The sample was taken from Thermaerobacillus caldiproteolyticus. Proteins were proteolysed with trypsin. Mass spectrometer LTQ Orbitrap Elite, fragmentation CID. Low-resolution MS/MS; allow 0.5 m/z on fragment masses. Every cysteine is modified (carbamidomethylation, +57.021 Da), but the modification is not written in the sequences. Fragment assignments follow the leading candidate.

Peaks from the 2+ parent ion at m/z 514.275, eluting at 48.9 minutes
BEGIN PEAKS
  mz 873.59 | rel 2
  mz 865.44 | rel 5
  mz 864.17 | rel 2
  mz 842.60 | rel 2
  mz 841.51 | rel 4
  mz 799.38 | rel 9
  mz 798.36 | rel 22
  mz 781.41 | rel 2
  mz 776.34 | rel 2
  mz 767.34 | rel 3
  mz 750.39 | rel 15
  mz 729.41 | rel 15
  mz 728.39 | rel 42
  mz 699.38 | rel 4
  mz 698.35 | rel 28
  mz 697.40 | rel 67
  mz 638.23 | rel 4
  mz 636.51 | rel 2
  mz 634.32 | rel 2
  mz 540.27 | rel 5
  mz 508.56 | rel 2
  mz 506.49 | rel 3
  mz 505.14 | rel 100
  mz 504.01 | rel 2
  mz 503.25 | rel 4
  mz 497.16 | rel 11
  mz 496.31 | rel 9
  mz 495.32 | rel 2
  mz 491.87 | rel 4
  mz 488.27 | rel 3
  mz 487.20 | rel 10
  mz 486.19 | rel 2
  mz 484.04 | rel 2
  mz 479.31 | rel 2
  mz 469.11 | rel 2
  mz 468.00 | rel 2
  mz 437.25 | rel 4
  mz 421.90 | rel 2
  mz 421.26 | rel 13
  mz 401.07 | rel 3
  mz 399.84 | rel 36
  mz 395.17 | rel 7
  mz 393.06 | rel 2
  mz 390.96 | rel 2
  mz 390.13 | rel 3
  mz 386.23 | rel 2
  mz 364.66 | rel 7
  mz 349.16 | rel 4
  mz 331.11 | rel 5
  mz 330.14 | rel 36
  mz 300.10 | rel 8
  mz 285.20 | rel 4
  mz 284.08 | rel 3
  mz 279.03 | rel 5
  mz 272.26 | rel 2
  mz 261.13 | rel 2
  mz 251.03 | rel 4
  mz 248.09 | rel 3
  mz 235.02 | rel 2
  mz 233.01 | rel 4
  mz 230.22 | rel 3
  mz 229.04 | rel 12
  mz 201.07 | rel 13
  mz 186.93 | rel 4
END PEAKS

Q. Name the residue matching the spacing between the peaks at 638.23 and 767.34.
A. That is a gap of 129.11, so it matches glutamate (E) (residue mass 129.04).

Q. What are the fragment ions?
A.
ion	m/z
y2+ +NK	261.13
y3+ +E	390.13
y4+ +L	503.25
y6+ +PQ	728.39
y7+ +L	841.51
y7++	421.26
b2+ +GE	186.93
b3+ +L	300.10
b6+ +PQL	638.23
b7+ +E	767.34
b7-NH3+	750.39
a3+	272.26
a5+	497.16
p-H2O++	505.14
y6+ isotope	729.41
y7+ isotope	842.60

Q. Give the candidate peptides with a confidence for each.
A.
* GELPQLENK: 99%

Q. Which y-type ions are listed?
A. y2, y3, y4, y6 and y7.

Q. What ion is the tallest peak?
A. The annotation at m/z 505.14 is p-H2O++, which stands for the whole peptide after loss of water.